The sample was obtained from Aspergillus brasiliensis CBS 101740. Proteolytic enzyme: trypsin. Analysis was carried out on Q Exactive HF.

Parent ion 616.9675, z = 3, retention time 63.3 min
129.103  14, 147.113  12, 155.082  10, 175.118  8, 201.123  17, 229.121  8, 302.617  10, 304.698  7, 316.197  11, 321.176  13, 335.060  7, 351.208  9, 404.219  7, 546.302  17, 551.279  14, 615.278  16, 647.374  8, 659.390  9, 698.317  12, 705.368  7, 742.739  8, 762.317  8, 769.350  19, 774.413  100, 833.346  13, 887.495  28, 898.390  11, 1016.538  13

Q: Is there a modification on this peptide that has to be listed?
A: Yes, namely oxidation on M10 and oxidation on M12.

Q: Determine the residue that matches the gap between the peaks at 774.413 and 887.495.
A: They sit 113.082 apart, and that matches leucine or isoleucine (L/I) (residue mass 113.084).

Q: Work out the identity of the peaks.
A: 147.113 (y1 +K) | 321.176 (y3 +SS) | 615.278 (y5 +FM[Oxidation]) | 762.317 (y6 +M[Oxidation]) | 833.346 (y7 +A) | 546.302 (b4) | 659.390 (b5 +I) | 774.413 (b6 +D) | 887.495 (b7 +L) | 1016.538 (b8 +E) | 129.103 (y1-H2O) | 551.279 (y5-CH4SO) | 698.317 (y6-CH4SO) | 769.350 (y7-CH4SO) | 898.390 (y8-CH4SO)

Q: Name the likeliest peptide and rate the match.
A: LREFIDLEAM[Oxidation]FM[Oxidation]SSK
Certainty: 0.99

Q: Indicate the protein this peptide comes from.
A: NmrA-like domain-containing protein (ASPBRDRAFT_208055, A0A1L9UF33), residues 128 to 142.

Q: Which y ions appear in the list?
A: y1, y3, y5, y6 and y7.

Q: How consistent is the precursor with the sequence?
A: The error is +0.5 ppm relative to the theoretical m/z of 616.9672.